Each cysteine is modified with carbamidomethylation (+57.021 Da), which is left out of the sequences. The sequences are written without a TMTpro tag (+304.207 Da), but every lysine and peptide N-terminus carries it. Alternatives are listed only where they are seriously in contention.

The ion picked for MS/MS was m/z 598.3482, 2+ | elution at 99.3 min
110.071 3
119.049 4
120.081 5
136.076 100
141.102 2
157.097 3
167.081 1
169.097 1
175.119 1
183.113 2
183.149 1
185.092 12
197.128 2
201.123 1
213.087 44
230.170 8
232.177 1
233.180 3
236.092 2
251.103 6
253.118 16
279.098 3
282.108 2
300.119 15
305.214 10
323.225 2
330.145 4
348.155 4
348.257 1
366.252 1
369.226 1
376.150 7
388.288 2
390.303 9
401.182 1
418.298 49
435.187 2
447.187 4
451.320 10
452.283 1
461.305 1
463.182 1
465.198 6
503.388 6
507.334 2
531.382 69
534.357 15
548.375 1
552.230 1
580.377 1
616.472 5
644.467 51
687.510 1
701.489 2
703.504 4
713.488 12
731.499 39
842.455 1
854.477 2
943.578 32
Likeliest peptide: LIISPDYA
Match probability: 95%
Error: -0.2 ppm | Matched intensity: 85% | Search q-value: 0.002 | From protein: Peptidyl-prolyl cis-trans isomerase FKBP1A (Fkbp1a, Q62658) | Position in protein: 75-82 | Protein's organism: Rattus norvegicus | Observed mass: 1194.682 Da | Cleavage: one end was not made by the enzyme | Residues whose order the peaks leave open: P5-D6, Y7-A8
Explained peaks: 136.076 (imm Y), 157.097 (internal-SP-CO), 167.081 (internal-SP-H2O), 183.113 (internal-IS-H2O), 185.092 (internal-SP), 201.123 (internal-IS), 213.087 (internal-PD), 251.103 (internal-DY-CO), 253.118 (y2), 279.098 (internal-DY), 282.108 (internal-SPD-H2O), 300.119 (internal-SPD), 305.214 (cleaved tag), 376.150 (internal-PDY), 390.303 (a1), 418.298 (b1), 447.187 (y4-H2O), 463.182 (internal-SPDY), 465.198 (y4), 503.388 (a2), 531.382 (b2), 552.230 (y5), 616.472 (a3), 644.467 (b3), 703.504 (a4), 713.488 (b4-H2O), 731.499 (b4), 943.578 (b6)

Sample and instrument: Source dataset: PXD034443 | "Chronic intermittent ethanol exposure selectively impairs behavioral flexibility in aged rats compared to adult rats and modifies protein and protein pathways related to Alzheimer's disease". The sample derives from Rattus norvegicus. The sample: material: hippocampus; time: young adult (8 weeks old at start); tmt mix: ethanol gavage and water gavage rats; fraction: 6. Proteins were cut into peptides with trypsin. Spectra were acquired on Q Exactive HF.